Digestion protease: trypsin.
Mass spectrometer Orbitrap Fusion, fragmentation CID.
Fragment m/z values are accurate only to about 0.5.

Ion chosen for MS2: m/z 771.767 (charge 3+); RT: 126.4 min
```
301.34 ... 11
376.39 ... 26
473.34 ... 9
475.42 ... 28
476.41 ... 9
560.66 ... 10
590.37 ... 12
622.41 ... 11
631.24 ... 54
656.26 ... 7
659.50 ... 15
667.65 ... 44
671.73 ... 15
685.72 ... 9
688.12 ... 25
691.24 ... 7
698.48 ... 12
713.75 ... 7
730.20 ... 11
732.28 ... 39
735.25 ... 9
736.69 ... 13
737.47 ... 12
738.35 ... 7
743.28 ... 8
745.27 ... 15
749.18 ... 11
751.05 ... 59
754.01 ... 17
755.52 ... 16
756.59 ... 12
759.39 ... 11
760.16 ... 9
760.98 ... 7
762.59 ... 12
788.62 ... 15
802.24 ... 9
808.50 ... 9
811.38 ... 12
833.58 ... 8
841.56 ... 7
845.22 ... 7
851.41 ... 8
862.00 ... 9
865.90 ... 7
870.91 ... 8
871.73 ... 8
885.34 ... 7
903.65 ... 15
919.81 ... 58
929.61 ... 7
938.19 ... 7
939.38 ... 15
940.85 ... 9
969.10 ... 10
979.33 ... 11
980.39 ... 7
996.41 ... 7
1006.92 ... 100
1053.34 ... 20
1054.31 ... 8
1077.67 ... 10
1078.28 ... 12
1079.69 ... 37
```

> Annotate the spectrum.
  376.39 y1 +K(tmt)
  475.42 y2 +V
  590.37 y3 +D
  691.24 y4 +T
  851.41 y5 +C(cam)
  631.24 y9 2+
  659.50 y10 2+ +G
  808.50 y13 2+ +LQG
  698.48 b4
  811.38 b5 +L
  939.38 b6 +Q
  996.41 b7 +G
  732.28 b12 2+
  919.81 b15 2+ +C(cam)TD
  688.12 y11 2+ or b11 2+
  476.41 y2 isotope

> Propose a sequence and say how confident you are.
(tmt)-ELLILQGGPPQSC(cam)TDVK(tmt)
Match probability: 99%

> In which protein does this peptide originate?
Transport and Golgi organization protein 6 homolog (TANGO6, Q9C0B7), residues 274 to 290.

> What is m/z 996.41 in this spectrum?
m/z 996.41 = b7; the first 7 residues (ELLILQG), charge 1+.